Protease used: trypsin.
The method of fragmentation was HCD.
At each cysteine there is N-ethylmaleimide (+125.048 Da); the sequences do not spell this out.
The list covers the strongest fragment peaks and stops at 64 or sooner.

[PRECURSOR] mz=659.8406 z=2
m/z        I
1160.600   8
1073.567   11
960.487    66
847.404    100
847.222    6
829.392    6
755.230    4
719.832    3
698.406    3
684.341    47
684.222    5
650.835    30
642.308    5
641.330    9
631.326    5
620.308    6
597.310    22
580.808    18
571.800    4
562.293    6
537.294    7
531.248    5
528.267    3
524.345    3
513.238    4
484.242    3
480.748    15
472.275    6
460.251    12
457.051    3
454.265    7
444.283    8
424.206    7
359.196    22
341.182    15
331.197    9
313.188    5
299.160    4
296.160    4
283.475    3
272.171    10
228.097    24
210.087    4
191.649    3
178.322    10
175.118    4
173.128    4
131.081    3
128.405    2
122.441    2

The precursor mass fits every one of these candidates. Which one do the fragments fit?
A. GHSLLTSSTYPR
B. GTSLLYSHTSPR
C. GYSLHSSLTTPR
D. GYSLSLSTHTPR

B, that is, GTSLLYSHTSPR. Tally of matched b and y ions: 3 for A, 16 for B, 3 for C and 3 for D.

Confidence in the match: 0.99
Fragment assignments: 131.081 = a2; 175.118 = y1; 228.097 = b3-H2O; 272.171 = y2; 331.197 = a4; 341.182 = b4-H2O; 359.196 = b4; 424.206 = y7^2+; 444.283 = a5; 454.265 = b5-H2O; 460.251 = y4; 472.275 = b5; 480.748 = b9^2+; 537.294 = y9^2+; 571.800 = y10-H2O^2+; 580.808 = y10^2+; 597.310 = y5; 631.326 = y11^2+; 650.835 = precursor-H2O^2+; 684.341 = y6; 829.392 = y7-H2O; 847.404 = y7; 960.487 = b9; 1073.567 = y9; 1160.600 = y10